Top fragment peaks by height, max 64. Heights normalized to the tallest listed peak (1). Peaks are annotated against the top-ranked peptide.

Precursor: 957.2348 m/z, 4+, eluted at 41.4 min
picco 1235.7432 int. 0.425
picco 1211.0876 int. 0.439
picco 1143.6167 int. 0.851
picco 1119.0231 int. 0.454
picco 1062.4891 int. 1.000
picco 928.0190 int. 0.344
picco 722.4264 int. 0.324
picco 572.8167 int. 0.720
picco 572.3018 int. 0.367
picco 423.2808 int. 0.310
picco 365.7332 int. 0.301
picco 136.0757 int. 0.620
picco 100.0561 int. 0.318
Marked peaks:
136.0757 immonium Y
572.3018 y10^2
1062.4891 b19^2
1119.0231 b20^2
1143.6167 y10
1211.0876 b22^2
Top hit: VDYLIVNHMEPDHSSSIADLLAVYPDMQIIGNKK
Conf.: 0.60
Other contenders: none of these (confidence 0.40)
Neutral mass: 3824.910 Da

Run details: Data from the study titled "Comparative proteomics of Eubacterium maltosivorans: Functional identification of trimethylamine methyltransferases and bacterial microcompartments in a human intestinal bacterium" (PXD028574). This one is from Eubacterium maltosivorans. Eubacterium maltosivorans, a human gut bacterium, was grown on different quaternary amines (carnitine, choline, betaine) and a further condition to identify proteins such as trimethylamine methyltransferases and bacterial microcompartment proteins involved in their degradation. Each condition was done in two biological replicates and analysed by shotgun proteomics. Proteins were cut into peptides with trypsin. Fragment spectra were generated by HCD and measured on Orbitrap Exploris 480.